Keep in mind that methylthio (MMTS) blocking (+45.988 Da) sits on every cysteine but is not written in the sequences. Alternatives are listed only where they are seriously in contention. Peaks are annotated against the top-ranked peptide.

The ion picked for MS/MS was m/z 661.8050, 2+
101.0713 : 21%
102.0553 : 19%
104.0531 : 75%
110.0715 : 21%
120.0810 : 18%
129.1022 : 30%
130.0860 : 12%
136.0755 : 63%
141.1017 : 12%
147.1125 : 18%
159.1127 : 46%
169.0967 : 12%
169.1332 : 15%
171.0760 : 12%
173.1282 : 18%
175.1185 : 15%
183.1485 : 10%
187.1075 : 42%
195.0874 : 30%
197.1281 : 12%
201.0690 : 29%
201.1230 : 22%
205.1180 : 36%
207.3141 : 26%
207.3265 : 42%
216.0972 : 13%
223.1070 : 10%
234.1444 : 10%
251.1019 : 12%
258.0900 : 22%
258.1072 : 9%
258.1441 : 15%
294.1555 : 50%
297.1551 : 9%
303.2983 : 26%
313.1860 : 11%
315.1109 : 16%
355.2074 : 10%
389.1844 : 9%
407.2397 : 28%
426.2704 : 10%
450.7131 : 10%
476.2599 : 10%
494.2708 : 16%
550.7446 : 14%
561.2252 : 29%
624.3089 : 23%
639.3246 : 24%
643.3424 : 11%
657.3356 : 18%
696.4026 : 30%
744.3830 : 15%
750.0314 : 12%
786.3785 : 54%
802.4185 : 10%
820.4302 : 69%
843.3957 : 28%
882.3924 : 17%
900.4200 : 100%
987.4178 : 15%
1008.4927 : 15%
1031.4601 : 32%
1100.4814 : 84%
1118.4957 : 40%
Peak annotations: 102.0553: immonium E, 104.0531: immonium M, 110.0715: immonium H, 136.0755: immonium Y, 173.1282: internal LS-CO, 187.1075: y2-H2O, 195.0874: b2, 201.1230: internal LS, 205.1180: y2, 223.1070: internal SY-CO, 251.1019: internal SY, 294.1555: b3, 407.2397: b4, 450.7131: b9²⁺, 476.2599: b5-H2O, 494.2708: b5, 550.7446: b11-H2O²⁺, 639.3246: b6-H2O, 657.3356: b6, 786.3785: b7, 843.3957: b8, 900.4200: b9, 1031.4601: b10, 1100.4814: b11-H2O, 1118.4957: b11
ID: GHVLSYEGGMSVS (confidence 0.99)
Modified residues: none; Precursor mass error: -1.4 ppm; Bonds covered: 10 of 12; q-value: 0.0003; Protein's organism: Mus musculus; Measured neutral mass: 1321.595 Da; Peptide ends: one end was not made by the enzyme; Residues whose order the peaks leave open: G1-H2, V12-S13

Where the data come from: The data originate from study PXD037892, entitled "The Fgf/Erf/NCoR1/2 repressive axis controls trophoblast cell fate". Sample: Mus musculus. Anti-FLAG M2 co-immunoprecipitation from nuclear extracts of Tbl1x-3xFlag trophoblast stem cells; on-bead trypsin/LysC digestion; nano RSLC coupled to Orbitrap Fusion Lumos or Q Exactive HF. The sample: strain: TSGFP trophoblast stem cell line; material: trophoblast stem cells; genotype: Tbl1x-3xFlag overexpression; treatment: PD0325901; dose: 3 µM; extract: anti-FLAG co-immunoprecipitation of nuclear extract, on-bead digest; method: Q Exactive HF. Digestion of the proteins employed trypsin. Precursors were fragmented using HCD.